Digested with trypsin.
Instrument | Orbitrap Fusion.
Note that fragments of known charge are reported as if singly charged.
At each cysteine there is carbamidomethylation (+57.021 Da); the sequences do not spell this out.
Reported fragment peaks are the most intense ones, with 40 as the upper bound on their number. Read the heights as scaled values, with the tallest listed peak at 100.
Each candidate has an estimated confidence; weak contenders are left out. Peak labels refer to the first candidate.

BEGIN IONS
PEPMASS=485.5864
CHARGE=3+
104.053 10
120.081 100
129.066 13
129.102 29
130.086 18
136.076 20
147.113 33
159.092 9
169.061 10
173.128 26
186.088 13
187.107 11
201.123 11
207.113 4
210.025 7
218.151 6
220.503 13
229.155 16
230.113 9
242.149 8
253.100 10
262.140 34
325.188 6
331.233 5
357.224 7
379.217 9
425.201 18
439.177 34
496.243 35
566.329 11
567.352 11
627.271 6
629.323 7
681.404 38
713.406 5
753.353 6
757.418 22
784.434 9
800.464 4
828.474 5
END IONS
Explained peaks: imm. M (104.053) | imm. F (120.081) | y1-H2O (129.102) | y1-NH3 (130.086) | imm. Y (136.076) | y1 (147.113) | a2 (173.128) | b2 (201.123) | y2 (262.140) | int(PLN) (325.188) | b3 (357.224) | y3 (425.201) | y4 (496.243) | b5 (567.352) | y5 (627.271) | b6 (681.404) | b7 (828.474)
Sequence: TVRPLNFMAYDK [99%]
PTMs: none
Elemental formula: C66H103N17O18S
Monoisotopic mass: 1453.7388 Da
Error: -1.0 ppm
Share of listed intensity explained: 63%
Bonds covered: 9 of 11
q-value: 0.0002
Neutral mass: 1453.737 Da
Order not fixed by the main ion series: T1-V2, P4-L5